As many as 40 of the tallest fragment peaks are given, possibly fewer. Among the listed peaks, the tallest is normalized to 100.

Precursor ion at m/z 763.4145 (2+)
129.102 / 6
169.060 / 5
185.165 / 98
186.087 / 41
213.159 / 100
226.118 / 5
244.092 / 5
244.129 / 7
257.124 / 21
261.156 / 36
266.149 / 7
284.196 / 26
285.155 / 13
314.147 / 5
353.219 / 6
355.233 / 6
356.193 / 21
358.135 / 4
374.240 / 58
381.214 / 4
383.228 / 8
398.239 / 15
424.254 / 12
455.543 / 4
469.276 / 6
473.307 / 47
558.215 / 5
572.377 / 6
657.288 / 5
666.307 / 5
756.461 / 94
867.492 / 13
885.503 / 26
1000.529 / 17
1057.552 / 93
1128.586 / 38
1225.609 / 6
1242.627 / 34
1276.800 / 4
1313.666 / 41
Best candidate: IVANAGDEPSVVLNK 99%
Mods: none
Formula: C66H112N18O23
Precursor mass error: -0.2 ppm
Matched intensity: 93%
Cleavages seen: 11 of 14
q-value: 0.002
Protein: Chaperonin GroEL (groEL, A0A2K8UEQ2)
Residues: 454-468
Species: Candidatus Thiodictyon
Neutral mass: 1524.814 Da
Order taken from the database: I1-V2, P9-S10, N14-K15
Ion assignments: 261.156 (y2) | 374.240 (y3) | 473.307 (y4) | 572.377 (y5) | 756.461 (y7) | 885.503 (y8) | 1000.529 (y9) | 1057.552 (y10) | 1128.586 (y11) | 1242.627 (y12) | 1313.666 (y13) | 213.159 (b2) | 284.196 (b3) | 398.239 (b4) | 469.276 (b5) | 129.102 (y1-H2O) | 244.129 (y2-NH3) | 867.492 (y8-H2O) | 1225.609 (y12-NH3) | 381.214 (b4-NH3) | 185.165 (a2) | 186.087 (int(AN)) | 244.092 (int(AGD)) | 257.124 (int(ANA)) | 285.155 (int(VAN)) | 314.147 (int(ANAG)) | 356.193 (int(VANA)) | 358.135 (int(NAGD)) | 383.228 (int(PSVV))

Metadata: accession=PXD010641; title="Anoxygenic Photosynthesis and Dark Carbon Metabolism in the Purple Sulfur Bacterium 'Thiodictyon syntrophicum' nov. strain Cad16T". In terms of species, the sample is from Candidatus Thiodictyon syntrophicum str. Cad16. The sample: strain: Cad16T; genome: GCA_002813775.1; material: cells from in situ dialysis bag culture; medium: autotrophic Pfennig's medium II; setting: Lake Cadagno chemocline, in situ. The proteins had been digested by trypsin. Acquisition: HCD on Q Exactive.